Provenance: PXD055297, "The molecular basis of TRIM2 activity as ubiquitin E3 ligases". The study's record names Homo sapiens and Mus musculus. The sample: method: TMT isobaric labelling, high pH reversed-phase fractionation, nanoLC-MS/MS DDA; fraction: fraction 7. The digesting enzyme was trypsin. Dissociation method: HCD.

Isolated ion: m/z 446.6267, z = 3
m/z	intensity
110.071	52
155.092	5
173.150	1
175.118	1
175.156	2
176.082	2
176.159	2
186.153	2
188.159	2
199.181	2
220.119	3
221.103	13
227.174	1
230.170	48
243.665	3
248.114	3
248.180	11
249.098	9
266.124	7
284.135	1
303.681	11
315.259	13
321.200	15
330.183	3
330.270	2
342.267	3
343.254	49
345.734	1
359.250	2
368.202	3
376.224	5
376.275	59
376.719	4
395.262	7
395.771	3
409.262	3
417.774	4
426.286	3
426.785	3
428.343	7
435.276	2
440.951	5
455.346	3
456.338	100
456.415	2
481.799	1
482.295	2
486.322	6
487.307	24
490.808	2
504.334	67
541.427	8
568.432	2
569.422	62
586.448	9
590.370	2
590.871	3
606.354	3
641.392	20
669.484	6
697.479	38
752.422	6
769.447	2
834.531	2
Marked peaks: {"y1+": 376.275, "y2+": 504.334, "y3+": 641.392, "y3++": 321.200, "y4+": 769.447, "b1+": 343.254, "b2+": 456.338, "b3+": 569.422, "b4+": 697.479, "b5+": 834.531, "b5++": 417.774, "b6++": 481.799, "y1-NH3+": 359.250, "y2-H2O+": 486.322, "y2-NH3+": 487.307, "y4-NH3+": 752.422, "y4-NH3++": 376.719, "b5-NH3++": 409.262, "a1+": 315.259, "a2+": 428.343, "a3+": 541.427, "a4+": 669.484, "parent-NH3+++": 440.951, "int(LI-CO)": 199.181, "int(LI)": 227.174, "int(QH)": 266.124, "immonium H": 110.071, "tag ion": 230.170}
Sequence: [TMT6plex]-ILIQHQK[TMT6plex] (99%)
Elemental formula: C56[13C]8H110N14[15N]2O14; Measured neutral mass: 1336.858 Da